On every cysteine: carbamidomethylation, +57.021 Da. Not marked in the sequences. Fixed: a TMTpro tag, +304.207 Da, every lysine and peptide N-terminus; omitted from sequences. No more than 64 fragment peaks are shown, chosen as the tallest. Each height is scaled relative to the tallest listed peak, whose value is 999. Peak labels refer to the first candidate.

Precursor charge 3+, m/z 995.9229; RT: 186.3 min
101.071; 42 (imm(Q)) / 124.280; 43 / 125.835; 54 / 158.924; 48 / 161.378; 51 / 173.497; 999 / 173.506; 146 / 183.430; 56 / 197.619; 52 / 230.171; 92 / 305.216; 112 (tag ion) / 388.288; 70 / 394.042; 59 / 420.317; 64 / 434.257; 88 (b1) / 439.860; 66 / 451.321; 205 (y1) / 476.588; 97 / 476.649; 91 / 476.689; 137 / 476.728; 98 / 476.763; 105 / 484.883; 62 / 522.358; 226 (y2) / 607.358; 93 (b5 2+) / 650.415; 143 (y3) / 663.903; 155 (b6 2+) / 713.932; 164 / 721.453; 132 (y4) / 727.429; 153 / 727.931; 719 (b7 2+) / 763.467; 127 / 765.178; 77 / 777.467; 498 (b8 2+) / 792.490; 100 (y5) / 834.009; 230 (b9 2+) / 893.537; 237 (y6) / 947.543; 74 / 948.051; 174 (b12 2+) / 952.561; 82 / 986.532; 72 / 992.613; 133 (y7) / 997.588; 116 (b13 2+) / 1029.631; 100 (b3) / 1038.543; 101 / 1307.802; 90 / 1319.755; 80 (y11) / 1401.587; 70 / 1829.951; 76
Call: EKYPSLQVIGGNVVTAAQAK
Confidence in the match: high
Not ruled out: none close
Molecular formula: C116[13C]21H228N28[15N]6O38 | Intensity explained: 51% | Bonds covered: 15 of 19 | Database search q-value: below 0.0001 | Source protein: Inosine-5'-monophosphate dehydrogenase 2 (Impdh2, P24547) | Position in protein: 292-311 | Taxon: Mus musculus

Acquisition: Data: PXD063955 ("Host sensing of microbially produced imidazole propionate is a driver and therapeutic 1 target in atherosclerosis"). The sample is from Mus musculus. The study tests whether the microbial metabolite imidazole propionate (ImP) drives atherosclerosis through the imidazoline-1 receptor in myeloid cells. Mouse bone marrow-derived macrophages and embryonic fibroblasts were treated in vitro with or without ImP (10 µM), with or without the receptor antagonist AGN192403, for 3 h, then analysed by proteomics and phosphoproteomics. Proteins were cut into peptides with trypsin. Acquisition: HCD on Orbitrap Fusion.